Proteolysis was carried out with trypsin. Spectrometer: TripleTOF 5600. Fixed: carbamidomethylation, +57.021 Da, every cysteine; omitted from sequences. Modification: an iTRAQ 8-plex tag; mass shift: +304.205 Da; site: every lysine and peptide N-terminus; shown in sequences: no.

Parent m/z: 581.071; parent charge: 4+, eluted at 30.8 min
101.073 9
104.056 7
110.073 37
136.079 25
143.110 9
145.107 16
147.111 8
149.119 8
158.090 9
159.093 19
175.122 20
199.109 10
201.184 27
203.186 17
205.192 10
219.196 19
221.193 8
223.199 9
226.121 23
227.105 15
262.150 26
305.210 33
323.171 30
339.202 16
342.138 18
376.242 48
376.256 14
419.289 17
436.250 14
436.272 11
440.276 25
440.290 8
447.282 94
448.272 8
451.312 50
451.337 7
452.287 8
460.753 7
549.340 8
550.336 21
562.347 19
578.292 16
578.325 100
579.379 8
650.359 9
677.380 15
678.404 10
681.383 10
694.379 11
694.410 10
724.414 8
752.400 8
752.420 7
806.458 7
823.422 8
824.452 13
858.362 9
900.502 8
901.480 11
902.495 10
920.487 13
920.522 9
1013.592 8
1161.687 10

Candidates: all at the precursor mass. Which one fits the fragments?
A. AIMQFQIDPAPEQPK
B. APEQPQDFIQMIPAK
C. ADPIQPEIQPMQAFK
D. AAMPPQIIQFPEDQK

Answer D: AAMPPQIIQFPEDQK. Number of matched b and y ions: 2 for A, 2 for B, 2 for C and 10 for D.

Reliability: very strong
What each peak is:
m/z 451.312: y1 +K
m/z 579.379: y2 +Q
m/z 694.410: y3 +D
m/z 920.487: y5 +PE
m/z 460.753: y5(2+)
m/z 376.256: b1 +A
m/z 447.282: b2 +A
m/z 578.325: b3 +M
m/z 900.502: b6 +PPQ
m/z 1013.592: b7 +I
m/z 562.347: y2-NH3
m/z 677.380: y3-NH3
m/z 902.495: y5-H2O
m/z 419.289: a2
m/z 550.336: a3
m/z 323.171: internal PPQ
m/z 339.202: internal PQI
m/z 452.287: internal PQII
m/z 549.340: internal PPQII